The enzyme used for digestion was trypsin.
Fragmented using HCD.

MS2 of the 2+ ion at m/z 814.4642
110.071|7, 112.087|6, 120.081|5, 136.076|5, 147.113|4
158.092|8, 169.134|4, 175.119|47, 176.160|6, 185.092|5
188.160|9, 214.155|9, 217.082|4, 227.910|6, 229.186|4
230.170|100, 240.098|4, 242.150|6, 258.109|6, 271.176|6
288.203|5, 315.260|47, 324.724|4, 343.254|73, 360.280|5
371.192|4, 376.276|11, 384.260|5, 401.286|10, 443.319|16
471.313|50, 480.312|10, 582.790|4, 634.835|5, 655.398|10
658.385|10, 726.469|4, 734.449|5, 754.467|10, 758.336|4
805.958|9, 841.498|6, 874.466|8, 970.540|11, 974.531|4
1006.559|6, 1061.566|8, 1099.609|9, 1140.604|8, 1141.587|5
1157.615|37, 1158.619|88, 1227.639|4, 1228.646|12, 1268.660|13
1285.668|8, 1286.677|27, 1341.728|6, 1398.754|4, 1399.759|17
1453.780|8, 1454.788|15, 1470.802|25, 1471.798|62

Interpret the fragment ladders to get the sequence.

The neutral mass is 1626.914 Da for the 2+ precursor at m/z 814.4642.

y series, C-terminal residue first, counted from water plus a proton (19.018):
y1 175.119: +156.101 = R
y2 288.203: +113.084 = L/I
y3 401.286: +113.083 = L/I
y5 658.385: +257.099 = tentatively A + W, or C(+57.02) + P, or E + Q, order unknown
y7 874.466: +216.081 = tentatively D + T, or E + S, order unknown
y 1157.615: +283.149 = tentatively P + W, order unknown
y 1285.668: +128.053 = Q
From the final y ion to the whole peptide (MH+): 342.25 = L/I with the terminal +229.16

b-ion ladder, read starting at the N-terminus, from a single proton (1.007):
b1 343.254: +342.247 = L/I with the terminal +229.16
b2 471.313: +128.059 = Q
b4 655.398: +184.085 = tentatively P + S, order unknown
b5 754.467: +99.069 = V
b6 841.498: +87.031 = S
b7 970.540: +129.042 = E
b9 1227.639: +257.099 = tentatively A + W, or C(+57.02) + P, or E + Q, order unknown
From the last b ion to the whole peptide (MH+ - H2O): 382.27 = a gap of unknown composition

So far the sequence reads [TMT6plex]-LQ[gap 184.085]VSE[gap 257.099]LLR, with masses in place of the unread parts. L = Leu or Ile.

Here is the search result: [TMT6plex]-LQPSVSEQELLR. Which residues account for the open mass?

The gap of 184.085 is PS, calculated 184.085.
The gap of 257.099 is QE, calculated 257.101.
Total: 1626.914 Da calculated, 1626.914 Da from the precursor.

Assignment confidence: 0.99
Annotation: Imm-R-NH3 at 112.09; y1-NH3 at 158.09; y1 at 175.12; internal PS at 185.09; internal SE at 217.08; whole tag at 230.17; internal EQ-H2O at 240.10; internal EQ at 258.11; y2-NH3 at 271.18; y2 at 288.20; a1 at 315.26; b1 at 343.25; internal QEL at 371.19; y3-NH3 at 384.26; y3 at 401.29; a2 at 443.32; b2 at 471.31; b4 at 655.40; y5 at 658.39; a5 at 726.47; b5 at 754.47; prec-NH3^2 at 805.96; b6 at 841.50; y7 at 874.47; b7 at 970.54; y10 at 1157.62; b9 at 1227.64; y11 at 1285.67